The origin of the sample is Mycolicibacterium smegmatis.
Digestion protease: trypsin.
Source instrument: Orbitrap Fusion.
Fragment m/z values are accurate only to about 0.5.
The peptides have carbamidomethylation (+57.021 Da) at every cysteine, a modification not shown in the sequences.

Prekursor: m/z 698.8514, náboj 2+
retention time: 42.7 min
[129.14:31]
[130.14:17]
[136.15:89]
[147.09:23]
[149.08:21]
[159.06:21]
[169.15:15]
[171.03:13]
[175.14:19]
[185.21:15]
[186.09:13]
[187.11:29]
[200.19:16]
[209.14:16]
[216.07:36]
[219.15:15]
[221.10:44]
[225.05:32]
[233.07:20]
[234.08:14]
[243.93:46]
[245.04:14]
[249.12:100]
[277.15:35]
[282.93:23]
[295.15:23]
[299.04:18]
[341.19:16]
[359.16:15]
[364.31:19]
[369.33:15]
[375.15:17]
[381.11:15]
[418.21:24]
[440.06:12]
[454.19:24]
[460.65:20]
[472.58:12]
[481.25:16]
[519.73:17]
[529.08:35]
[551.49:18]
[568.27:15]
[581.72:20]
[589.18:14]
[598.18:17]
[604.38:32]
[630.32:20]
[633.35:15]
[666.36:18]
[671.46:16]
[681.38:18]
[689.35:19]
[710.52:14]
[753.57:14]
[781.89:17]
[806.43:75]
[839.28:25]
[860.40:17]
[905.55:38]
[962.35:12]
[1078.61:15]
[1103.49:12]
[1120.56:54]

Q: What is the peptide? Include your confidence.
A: {"LYSQVSDADSALK": "99%"}

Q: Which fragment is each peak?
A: {"y1-H2O": 129.14, "immonium Y": 136.15, "y1": 147.09, "a2": 249.12, "b2": 277.15, "b3": 364.31, "y4": 418.21, "y6": 604.38, "y8": 806.43, "y9": 905.55, "b9-NH3": 962.35, "y11-NH3": 1103.49, "y11": 1120.56}